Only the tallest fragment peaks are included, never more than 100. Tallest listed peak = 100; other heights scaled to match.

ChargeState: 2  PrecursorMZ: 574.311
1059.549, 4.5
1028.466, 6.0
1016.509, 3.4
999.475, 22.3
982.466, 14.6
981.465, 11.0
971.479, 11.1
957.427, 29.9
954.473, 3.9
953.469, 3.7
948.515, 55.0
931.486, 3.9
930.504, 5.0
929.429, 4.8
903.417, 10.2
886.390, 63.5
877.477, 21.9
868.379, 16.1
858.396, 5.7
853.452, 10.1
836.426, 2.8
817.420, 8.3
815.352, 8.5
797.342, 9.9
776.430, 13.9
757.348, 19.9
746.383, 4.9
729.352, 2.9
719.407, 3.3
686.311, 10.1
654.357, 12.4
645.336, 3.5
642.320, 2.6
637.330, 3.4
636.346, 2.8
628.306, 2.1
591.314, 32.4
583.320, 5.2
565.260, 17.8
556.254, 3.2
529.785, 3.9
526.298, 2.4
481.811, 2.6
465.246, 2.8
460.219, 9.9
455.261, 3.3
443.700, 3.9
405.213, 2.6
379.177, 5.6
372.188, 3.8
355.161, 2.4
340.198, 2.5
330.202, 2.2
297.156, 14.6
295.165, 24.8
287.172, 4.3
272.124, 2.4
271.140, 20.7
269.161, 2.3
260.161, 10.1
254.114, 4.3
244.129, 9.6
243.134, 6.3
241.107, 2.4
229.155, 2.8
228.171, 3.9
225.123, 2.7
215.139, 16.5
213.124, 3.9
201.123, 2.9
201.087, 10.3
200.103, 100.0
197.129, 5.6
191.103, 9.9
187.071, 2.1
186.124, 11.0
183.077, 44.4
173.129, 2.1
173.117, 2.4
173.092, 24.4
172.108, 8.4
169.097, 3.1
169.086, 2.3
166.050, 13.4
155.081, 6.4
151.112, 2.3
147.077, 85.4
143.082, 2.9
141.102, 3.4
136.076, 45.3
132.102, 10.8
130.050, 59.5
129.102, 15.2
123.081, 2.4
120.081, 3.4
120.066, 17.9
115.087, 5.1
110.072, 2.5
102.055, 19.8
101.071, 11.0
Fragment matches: 132.10 = y1, 295.17 = y2, 591.31 = y5, 719.41 = y6, 776.43 = y7, 877.48 = y8, 948.52 = y9, 200.10 = b2, 271.14 = b3, 372.19 = b4, 654.36 = b7, 853.45 = b9, 1016.51 = b10, 405.21 = y3-18, 930.50 = y9-18, 931.49 = y9-17, 1059.55 = y10-17, 529.79 = y10-18(2+), 183.08 = b2-17, 254.11 = b3-17, 355.16 = b4-17, 636.35 = b7-18, 637.33 = b7-17, 836.43 = b9-17, 172.11 = a2, 269.16 = internal-TGK-18, 287.17 = internal-TGK, 297.16 = internal-PAQ, 460.22 = internal-PAQY, 101.07 = imm. Q, 136.08 = imm. Y
Likeliest peptide: AQATGKPAQYI
Reliability: 99%
Alternatives: n/a
Mods: none
Share of listed intensity explained: 41%
Bonds covered: 8 of 10
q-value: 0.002
From protein: Macrophage migration inhibitory factor (Mif, P34884)
Residues: 28-38
Protein's organism: Mus musculus

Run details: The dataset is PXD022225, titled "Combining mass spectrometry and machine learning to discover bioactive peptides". Organism: Mus musculus. The sample: material: brain; strain: C57BL/KS; genotype: Lepr db/+; health: lean control; time: age 15 weeks. No protease digestion was performed before the peptides were measured. Fragmentation: HCD.